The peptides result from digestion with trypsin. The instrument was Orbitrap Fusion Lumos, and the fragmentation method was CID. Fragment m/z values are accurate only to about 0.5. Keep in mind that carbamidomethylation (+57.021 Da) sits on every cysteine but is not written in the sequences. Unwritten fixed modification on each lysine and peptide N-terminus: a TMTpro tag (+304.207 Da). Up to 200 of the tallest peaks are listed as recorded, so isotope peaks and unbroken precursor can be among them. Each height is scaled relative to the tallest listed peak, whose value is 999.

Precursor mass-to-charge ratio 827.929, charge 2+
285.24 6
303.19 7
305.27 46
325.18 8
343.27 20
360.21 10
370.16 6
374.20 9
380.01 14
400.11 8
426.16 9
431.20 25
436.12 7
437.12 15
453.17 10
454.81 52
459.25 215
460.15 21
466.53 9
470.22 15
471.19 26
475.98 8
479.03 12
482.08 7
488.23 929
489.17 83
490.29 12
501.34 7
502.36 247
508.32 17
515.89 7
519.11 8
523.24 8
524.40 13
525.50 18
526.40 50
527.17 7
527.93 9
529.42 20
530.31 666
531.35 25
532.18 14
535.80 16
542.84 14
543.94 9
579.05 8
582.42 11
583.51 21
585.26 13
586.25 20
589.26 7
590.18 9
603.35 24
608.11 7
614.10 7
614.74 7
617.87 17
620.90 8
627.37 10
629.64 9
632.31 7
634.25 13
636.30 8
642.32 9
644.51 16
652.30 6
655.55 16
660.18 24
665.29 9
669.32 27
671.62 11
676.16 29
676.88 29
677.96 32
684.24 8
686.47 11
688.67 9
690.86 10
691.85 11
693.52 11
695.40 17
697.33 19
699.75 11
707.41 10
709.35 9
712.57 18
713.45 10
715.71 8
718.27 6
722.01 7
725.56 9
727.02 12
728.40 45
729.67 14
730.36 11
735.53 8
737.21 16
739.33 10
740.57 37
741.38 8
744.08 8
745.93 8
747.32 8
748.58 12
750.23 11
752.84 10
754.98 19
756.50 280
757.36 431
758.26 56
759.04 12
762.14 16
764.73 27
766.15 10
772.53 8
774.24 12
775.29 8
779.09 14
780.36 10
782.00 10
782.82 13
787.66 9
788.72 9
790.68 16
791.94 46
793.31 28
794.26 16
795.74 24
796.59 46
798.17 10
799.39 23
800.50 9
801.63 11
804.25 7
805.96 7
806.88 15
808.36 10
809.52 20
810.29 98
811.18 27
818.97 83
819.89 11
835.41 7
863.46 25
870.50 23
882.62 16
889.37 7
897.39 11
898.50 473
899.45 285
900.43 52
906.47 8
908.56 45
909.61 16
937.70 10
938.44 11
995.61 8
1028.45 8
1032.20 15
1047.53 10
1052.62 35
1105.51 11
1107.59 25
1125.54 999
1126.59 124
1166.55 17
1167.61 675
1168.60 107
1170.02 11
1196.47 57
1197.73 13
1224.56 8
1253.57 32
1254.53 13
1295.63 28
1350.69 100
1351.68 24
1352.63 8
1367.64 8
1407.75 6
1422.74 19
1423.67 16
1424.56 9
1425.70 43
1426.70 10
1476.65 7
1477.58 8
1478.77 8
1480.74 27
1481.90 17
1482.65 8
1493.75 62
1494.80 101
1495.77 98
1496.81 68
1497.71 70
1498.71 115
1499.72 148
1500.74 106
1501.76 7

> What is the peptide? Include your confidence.
#1 PGAPEAAPGDGAGAGR [confident, 99%]

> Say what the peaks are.
459.25 b2+, 460.15 b2+ 13C, 471.19 y6-NH3+, 488.23 y6+, 489.17 y6+ 13C, 502.36 a3+, 530.31 b3+, 531.35 b3+ 13C, 586.25 y7-NH3+, 603.35 y7+, 660.18 y8+, 728.40 a5+, 756.50 b5+, 757.36 y9+, 758.26 y9+ 13C, 799.39 a6+, 818.97 parent-H2O++, 870.50 a7+, 898.50 b7+, 899.45 y11+, 900.43 y11+ 13C, 1052.62 b9+, 1107.59 y13-H2O+, 1125.54 y13+, 1126.59 y13+ 13C, 1167.61 b10+, 1168.60 b10+ 13C, 1196.47 y14+, 1253.57 y15+, 1254.53 y15+ 13C, 1295.63 b12+, 1480.74 b15+, 1481.90 b15+ 13C

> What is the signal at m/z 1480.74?
The peak at m/z 1480.74 is the ion b15+, which here means the first 15 residues (PGAPEAAPGDGAGAG), charge 1+.

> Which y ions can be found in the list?
y6, y7, y8, y9, y11, y13, y14 and y15.

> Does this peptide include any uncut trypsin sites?
No missed sites.

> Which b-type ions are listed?
b2, b3, b5, b7, b9, b10, b12 and b15.